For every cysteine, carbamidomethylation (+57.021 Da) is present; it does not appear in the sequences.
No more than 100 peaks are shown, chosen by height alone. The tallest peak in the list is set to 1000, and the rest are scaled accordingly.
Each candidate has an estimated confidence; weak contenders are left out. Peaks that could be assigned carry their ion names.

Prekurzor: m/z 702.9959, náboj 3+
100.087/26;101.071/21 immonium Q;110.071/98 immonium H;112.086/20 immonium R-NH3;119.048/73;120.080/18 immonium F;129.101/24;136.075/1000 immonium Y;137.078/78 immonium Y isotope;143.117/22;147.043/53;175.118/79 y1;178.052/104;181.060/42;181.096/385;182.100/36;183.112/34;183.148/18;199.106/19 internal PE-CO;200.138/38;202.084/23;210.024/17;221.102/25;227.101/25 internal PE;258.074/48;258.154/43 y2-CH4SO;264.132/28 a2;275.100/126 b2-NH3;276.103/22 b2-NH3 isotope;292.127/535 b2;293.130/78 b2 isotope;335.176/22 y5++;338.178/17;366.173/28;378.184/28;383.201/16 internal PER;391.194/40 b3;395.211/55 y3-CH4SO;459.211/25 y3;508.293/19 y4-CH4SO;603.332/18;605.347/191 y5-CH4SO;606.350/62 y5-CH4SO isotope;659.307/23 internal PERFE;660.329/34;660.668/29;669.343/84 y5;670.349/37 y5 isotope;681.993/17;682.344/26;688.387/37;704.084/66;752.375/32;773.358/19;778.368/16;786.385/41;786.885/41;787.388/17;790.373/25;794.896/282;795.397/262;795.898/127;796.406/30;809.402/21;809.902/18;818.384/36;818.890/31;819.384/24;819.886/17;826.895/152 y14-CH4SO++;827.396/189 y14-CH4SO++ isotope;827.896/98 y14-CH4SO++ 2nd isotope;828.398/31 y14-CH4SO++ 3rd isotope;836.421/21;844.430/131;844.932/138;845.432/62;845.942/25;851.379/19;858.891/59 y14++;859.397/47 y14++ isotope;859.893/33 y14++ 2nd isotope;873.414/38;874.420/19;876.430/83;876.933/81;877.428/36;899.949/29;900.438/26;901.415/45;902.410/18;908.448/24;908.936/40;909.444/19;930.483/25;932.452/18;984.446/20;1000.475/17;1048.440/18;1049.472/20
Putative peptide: YQVPERFEGGQM(ox)PLHM(ox)R
Probability correct: 90%
Modified residues: oxidation on M12 and oxidation on M16
Formula: C91H139N27O27S2
Cleavages seen: 5 of 16
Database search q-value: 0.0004
Protein's organism: Streptomyces coelicolor
Observed mass: 2105.966 Da
Stretches of unproven order: Y1-Q2, P4-M12, P13-L14, H15-M16

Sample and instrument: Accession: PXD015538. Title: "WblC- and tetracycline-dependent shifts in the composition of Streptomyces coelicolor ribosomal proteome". Taxonomy: Streptomyces coelicolor A3(2). Conditions of this sample: strain: A3(2); material: 70S ribosome fraction; genotype: wblC deletion mutant; treatment: tetracycline; dose: 0.25 µg/ml; time: 2 h. The peptides come from proteins digested with trypsin. Data were collected with HCD fragmentation on Q Exactive.